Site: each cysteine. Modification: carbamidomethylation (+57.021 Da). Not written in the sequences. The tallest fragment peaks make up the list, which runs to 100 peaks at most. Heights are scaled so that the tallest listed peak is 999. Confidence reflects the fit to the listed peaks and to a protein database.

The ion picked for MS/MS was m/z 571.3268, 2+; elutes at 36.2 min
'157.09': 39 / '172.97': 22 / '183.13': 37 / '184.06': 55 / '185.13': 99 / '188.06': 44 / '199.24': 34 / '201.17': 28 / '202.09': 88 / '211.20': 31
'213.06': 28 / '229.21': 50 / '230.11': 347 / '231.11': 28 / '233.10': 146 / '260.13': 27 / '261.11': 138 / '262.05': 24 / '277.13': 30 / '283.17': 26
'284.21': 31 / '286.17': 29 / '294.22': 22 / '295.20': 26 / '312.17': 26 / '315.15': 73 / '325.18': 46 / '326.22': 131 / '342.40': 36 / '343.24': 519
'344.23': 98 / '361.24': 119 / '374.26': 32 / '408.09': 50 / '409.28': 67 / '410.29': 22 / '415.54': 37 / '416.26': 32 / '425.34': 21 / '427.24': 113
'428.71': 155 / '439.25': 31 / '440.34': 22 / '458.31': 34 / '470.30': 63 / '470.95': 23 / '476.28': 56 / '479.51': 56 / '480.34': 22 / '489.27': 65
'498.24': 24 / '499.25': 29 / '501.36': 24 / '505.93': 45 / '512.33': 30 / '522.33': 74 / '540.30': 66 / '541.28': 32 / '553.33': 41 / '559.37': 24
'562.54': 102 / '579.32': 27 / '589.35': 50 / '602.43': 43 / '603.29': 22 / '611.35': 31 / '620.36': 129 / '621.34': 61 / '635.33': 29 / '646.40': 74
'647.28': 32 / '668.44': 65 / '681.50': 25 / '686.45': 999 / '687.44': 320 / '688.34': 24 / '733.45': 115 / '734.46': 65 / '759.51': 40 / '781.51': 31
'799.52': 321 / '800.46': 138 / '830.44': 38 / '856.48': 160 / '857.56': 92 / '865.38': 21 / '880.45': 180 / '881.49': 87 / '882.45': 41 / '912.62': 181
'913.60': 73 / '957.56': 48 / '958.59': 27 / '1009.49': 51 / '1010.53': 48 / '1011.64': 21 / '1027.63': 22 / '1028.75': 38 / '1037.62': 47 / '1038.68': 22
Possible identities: {"NDLLPIDTIK": "99%"}
Formula: C51H88N12O17
Calculated mass: 1140.6390 Da
Backbone bonds with an ion: 8 of 9
Interpreted peaks:
202.09	a2+
213.06	b2-NH3+
230.11	b2+
260.13	y2+
315.15	a3+
325.18	b3-H2O+
326.22	b3-NH3+
343.24	b3+
361.24	y3+
439.25	b4-NH3+
458.31	y4-H2O+
476.28	y4+
553.33	b5+
562.54	prec-H2O++
589.35	y5+
668.44	y6-H2O+
686.45	y6+
687.44	y6+ iso1
799.52	y7+
800.46	y7+ iso1
912.62	y8+
913.60	y8+ iso1
1027.63	y9+

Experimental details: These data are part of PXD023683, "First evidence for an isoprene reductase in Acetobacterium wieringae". Digestion: trypsin. Data were collected with HCD fragmentation on Orbitrap Fusion Lumos. Fragments were measured at unit resolution, so match them within 0.5 m/z.